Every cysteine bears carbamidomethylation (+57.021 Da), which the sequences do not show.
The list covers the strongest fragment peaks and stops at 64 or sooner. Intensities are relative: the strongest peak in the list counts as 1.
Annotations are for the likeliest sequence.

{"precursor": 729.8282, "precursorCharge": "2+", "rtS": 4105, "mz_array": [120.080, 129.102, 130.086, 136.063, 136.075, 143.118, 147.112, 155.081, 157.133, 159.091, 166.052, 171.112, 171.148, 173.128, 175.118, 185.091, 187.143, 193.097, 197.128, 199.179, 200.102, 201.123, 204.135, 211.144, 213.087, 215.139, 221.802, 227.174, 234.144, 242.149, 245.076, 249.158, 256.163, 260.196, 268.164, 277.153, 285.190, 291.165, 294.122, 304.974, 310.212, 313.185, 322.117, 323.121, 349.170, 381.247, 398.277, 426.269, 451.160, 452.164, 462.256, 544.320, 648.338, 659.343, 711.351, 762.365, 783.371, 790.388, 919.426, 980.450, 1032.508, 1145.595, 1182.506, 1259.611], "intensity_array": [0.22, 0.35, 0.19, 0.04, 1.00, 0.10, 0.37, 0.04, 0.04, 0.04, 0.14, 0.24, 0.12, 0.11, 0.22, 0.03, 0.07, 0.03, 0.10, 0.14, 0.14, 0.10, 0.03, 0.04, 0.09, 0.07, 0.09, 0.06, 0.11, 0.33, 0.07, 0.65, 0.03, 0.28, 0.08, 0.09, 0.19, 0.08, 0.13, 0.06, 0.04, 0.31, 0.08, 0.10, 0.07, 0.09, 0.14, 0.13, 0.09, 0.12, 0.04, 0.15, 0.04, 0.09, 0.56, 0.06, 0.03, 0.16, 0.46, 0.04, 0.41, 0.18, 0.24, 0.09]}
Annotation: 147.112 y1, 234.144 y2, 349.170 y3, 462.256 y4, 648.338 y5, 762.365 y6, 980.450 y8, 1182.506 y10, 277.153 b2, 129.102 y1-18, 130.086 y1-17, 249.158 a2, 136.075 immonium Y, 159.091 immonium W
Possible sequences:
- YISDSMNWLN(deam)SK (99%)
Molecular formula: C64H95N15O22S; Calculated monoisotopic mass: 1457.6497 Da; Precursor error: -5.4 ppm; Intensity explained: 33%; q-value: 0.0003; Species: Mus musculus; Neutral mass: 1457.642 Da

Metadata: The sample under study is from Mus musculus. Conditions of this sample: material: male germ cells; fraction: fraction 2. Digestion: trypsin. Fragment spectra were generated by HCD and measured on Q Exactive HF.